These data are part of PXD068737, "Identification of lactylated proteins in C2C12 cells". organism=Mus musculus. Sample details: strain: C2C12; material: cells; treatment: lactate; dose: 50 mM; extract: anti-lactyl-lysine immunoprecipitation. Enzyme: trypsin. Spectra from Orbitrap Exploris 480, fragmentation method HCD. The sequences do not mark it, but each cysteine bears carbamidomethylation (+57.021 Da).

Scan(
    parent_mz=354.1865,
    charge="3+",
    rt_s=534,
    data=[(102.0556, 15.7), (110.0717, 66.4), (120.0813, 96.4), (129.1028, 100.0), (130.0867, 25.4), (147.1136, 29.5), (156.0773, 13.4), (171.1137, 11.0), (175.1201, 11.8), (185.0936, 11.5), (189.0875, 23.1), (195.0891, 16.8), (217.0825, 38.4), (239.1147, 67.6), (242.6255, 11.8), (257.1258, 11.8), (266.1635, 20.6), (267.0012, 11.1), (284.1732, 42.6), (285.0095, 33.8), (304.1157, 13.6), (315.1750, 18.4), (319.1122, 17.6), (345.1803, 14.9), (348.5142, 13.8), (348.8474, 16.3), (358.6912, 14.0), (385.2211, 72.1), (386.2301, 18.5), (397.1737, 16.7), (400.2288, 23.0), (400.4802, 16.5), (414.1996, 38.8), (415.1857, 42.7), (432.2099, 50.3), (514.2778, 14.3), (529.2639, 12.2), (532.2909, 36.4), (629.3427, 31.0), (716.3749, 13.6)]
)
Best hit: KSESPFTHK (prob. 0.99)
Modifications: none
Calculated monoisotopic mass: 1059.5349 Da
Share of listed intensity explained: 81%
Bond coverage: 6 of 8
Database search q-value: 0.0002
From protein: Nexilin (Nexn, Q7TPW1)
Residues: 433-441
Protein's organism: Mus musculus
Precursor neutral mass: 1059.538 Da
Order taken from the database: K1-E3
What each peak is: 147.1136 y1 | 284.1732 y2 | 385.2211 y3 | 532.2909 y4 | 629.3427 y5 | 315.1750 y5^2 | 716.3749 y6 | 358.6912 y6^2 | 345.1803 b3 | 432.2099 b4 | 529.2639 b5 | 129.1028 y1-18 | 130.0867 y1-17 | 266.1635 y2-18 | 514.2778 y4-18 | 414.1996 b4-18 | 415.1857 b4-17 | 348.5142 p-17^3 | 185.0936 int SP | 189.0875 int SE-28 | 217.0825 int SE | 239.1147 int TH | 304.1157 int SES | 102.0556 imm E | 110.0717 imm H | 120.0813 imm F | 348.8474 p-17^3 13C